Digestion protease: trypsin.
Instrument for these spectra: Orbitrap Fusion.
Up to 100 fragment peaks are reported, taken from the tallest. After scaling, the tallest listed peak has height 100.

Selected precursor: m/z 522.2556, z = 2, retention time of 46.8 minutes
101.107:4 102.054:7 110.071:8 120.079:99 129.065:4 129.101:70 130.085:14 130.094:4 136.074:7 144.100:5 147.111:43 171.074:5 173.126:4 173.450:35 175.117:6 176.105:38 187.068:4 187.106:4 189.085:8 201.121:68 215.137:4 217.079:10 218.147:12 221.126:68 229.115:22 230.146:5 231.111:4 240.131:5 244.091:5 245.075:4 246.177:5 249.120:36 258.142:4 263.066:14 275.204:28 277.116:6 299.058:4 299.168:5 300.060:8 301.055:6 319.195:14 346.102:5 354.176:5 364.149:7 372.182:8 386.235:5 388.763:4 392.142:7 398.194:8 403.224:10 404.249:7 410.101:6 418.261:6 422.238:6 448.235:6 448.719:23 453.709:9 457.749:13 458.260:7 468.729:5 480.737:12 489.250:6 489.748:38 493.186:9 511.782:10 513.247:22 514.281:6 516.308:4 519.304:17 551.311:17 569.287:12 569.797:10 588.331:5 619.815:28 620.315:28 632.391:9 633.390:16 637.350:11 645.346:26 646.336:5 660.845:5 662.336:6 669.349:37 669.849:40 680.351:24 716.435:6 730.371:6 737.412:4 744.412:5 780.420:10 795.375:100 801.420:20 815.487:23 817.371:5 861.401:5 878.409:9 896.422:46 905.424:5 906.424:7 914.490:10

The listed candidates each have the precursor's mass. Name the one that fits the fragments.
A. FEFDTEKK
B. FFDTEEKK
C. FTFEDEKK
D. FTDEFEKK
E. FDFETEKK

The answer is D, FTDEFEKK. b and y ions that find a matching peak: 7 for A, 5 for B, 8 for C, 12 for D and 5 for E.

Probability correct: 99%
Fragment annotation:
* 147.11 = y1
* 275.20 = y2
* 404.25 = y3
* 551.31 = y4
* 680.35 = y5
* 795.38 = y6
* 398.19 = y6 2+
* 896.42 = y7
* 448.72 = y7 2+
* 249.12 = b2
* 364.15 = b3
* 493.19 = b4
* 129.10 = y1-H2O
* 130.09 = y1-NH3
* 386.24 = y3-H2O
* 662.34 = y5-H2O
* 878.41 = y7-H2O
* 231.11 = b2-H2O
* 221.13 = a2
* 513.25 = parent-H2O 2+
* 392.14 = int DEF
* 101.11 = immonium K
* 102.05 = immonium E
* 120.08 = immonium F
Probably co-isolated: GGEGVELGQAK/2 at m/z 522.77, with y2 218.15, b3 244.09, y4 403.22, y5 516.31, y6 645.35, y7 744.41